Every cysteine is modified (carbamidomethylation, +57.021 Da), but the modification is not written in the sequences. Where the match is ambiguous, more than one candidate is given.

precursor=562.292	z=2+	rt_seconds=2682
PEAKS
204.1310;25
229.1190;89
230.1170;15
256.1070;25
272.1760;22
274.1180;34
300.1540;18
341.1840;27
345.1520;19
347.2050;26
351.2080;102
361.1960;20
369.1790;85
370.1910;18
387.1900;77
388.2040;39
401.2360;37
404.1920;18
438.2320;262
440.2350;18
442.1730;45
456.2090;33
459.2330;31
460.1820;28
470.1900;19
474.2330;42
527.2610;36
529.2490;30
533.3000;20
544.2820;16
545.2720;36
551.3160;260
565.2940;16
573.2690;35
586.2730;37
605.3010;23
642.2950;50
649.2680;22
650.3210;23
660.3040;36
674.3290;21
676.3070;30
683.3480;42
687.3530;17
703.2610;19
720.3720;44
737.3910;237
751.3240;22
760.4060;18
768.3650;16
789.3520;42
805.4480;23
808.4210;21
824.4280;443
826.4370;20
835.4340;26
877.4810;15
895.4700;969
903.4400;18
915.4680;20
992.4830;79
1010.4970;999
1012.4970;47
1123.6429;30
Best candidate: IDASWLSFGK, firm, 99%
PTMs: none; Calculated mass: 1122.5710 Da; Explained intensity: 78%; Cleavages seen: 8 of 9; Source protein: SusC-like TonB-dependent receptor (Fjoh_0403, A5FMY7); Protein positions: 684-693; Measured neutral mass: 1122.569 Da
Peak identities:
ion	m/z
y2	204.1310
y3	351.2080
y4	438.2320
y5	551.3160
y6	737.3910
y7	824.4280
y8	895.4700
y9	1010.4970
b2	229.1190
b3	300.1540
b4	387.1900
b5	573.2690
y5-H2O	533.3000
y6-NH3	720.3720
y9-H2O	992.4830
b4-H2O	369.1790
a5	545.2720
internal-SW-H2O	256.1070
internal-SW	274.1180
internal-DASW	460.1820
internal-SWLS	474.2330

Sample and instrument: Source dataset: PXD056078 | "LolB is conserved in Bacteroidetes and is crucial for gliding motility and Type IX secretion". The specimen is from Flavobacterium johnsoniae. The proteins underwent trypsin digestion. MS instrument: timsTOF Pro.